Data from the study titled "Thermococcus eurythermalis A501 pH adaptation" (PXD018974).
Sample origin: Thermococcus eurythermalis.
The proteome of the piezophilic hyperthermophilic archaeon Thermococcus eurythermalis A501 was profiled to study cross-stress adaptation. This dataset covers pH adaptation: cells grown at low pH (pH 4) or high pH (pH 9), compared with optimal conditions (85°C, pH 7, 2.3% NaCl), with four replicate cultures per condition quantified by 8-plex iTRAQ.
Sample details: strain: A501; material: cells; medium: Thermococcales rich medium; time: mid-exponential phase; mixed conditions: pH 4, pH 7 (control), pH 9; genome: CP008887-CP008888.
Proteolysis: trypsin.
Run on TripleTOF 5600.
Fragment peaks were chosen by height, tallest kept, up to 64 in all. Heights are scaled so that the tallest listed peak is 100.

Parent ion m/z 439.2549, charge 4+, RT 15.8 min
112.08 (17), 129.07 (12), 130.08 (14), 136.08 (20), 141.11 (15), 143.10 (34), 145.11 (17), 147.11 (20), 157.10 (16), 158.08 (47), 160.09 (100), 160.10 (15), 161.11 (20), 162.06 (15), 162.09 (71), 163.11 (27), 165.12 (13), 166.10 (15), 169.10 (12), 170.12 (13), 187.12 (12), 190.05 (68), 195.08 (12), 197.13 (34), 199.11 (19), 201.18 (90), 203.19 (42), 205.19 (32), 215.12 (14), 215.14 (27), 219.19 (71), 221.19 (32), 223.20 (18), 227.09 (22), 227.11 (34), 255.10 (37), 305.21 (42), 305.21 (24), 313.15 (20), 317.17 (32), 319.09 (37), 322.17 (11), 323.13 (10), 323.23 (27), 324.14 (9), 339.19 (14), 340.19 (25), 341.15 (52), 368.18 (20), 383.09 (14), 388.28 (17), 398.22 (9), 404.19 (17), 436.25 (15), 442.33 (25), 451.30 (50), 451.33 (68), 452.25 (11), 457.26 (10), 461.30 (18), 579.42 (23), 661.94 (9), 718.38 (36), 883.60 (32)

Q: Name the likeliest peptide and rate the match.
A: (+42.01)-M(+15.99)EIPENVK(+304.21)K(+304.21)
Conf.: very high

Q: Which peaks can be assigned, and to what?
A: 162.06: a1, 190.05: b1, 255.10: b2-64, 305.21: intact tag, 319.09: b2, 404.19: a3, 442.33: y2(2+), 451.33: y1, 661.94: y6(2+), 883.60: y2

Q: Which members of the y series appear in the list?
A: y1, y2 and y6.

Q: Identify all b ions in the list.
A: b1 and b2.

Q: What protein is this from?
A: 2-ketoisovalerate ferredoxin oxidoreductase (TEU_01670, A0A097QRP3), residues 1 to 9.

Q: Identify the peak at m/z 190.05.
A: m/z 190.05 is due to b1, that is, the first residue (M), charge 1+.